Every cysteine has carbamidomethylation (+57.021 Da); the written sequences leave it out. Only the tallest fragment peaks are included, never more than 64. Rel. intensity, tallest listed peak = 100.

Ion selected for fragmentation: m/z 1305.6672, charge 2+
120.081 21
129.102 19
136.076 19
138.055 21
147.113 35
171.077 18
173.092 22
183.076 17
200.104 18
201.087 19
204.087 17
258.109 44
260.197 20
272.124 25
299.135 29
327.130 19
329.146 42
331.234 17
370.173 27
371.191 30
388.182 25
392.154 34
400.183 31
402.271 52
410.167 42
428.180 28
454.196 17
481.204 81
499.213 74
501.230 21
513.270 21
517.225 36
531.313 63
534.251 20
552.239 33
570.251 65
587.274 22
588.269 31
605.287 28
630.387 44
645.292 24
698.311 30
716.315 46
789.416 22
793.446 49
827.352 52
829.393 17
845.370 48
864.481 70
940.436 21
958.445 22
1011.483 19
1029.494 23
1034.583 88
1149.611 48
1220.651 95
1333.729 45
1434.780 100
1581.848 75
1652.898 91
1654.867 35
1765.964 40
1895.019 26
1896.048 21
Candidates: {"EAGSTAAQEIAFTIADGIAYVEAAIK": 0.99}
PTMs: none
Chemical formula: C116H184N28O40
Precursor mass error: -1.0 ppm
Explained intensity: 76%
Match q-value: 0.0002
Neutral mass: 2609.320 Da
Order taken from the database: E1-A2, S4-A6, G17-I18
Annotation: 120.081 (imm. F) | 129.102 (y1-H2O+) | 136.076 (imm. Y) | 147.113 (y1+) | 173.092 (a2+) | 183.076 (b2-H2O+) | 200.104 (int(AQ)) | 201.087 (b2+) | 258.109 (b3+) | 260.197 (y2+) | 272.124 (int(EAA)) | 327.130 (b4-H2O+) | 329.146 (int(AQE)) | 331.234 (y3+) | 371.191 (int(QEI)) | 400.183 (int(AAQE)) | 402.271 (y4+) | 428.180 (b5-H2O+) | 499.213 (b6-H2O+) | 517.225 (b6+) | 531.313 (y5+) | 570.251 (b7-H2O+) | 588.269 (b7+) | 630.387 (y6+) | 698.311 (b8-H2O+) | 716.315 (b8+) | 793.446 (y7+) | 827.352 (b9-H2O+) | 845.370 (b9+) | 864.481 (y8+) | 940.436 (b10-H2O+) | 958.445 (b10+) | 1011.483 (b11-H2O+) | 1029.494 (b11+) | 1034.583 (y10+) | 1149.611 (y11+) | 1220.651 (y12+) | 1333.729 (y13+) | 1434.780 (y14+) | 1581.848 (y15+) | 1652.898 (y16+) | 1765.964 (y17+) | 1895.019 (y18+)

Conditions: Proteins were proteolysed with trypsin. The spectra come from Q Exactive HF, and fragmentation was by HCD.